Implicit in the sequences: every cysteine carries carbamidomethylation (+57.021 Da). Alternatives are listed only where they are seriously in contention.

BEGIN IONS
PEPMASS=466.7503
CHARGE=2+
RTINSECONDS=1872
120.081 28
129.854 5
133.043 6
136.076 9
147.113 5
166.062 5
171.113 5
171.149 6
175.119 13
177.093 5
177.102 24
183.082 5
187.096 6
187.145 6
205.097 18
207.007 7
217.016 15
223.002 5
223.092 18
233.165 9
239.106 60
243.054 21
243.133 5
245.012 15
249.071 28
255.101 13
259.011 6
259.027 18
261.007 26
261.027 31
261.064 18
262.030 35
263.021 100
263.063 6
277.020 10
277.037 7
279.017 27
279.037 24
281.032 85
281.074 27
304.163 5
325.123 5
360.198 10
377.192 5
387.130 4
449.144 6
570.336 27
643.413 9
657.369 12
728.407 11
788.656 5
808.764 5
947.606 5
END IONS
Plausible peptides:
1. GFASPLGAGR, probability 0.99
Theoretical neutral mass: 931.4876 Da | Error: -1.6 ppm | Share of listed intensity explained: 16% | Protein: CDK5 and ABL1 enzyme substrate 1 (CABLES1, Q8TDN4) | Measured neutral mass: 931.486 Da
Assignments:
  120.081 imm. F
  175.119 y1
  177.102 a2
  205.097 b2
  360.198 y4
  570.336 y6
  657.369 y7
  728.407 y8

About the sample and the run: Source species: Homo sapiens. Sample details: strain: SMS-CTR; material: rhabdomyosarcoma cell line; genotype: HRAS Q61K mutant; extract: multiplexed kinase inhibitor bead enrichment. The proteins underwent trypsin digestion. Instrument: Q Exactive HF (fragmentation by HCD).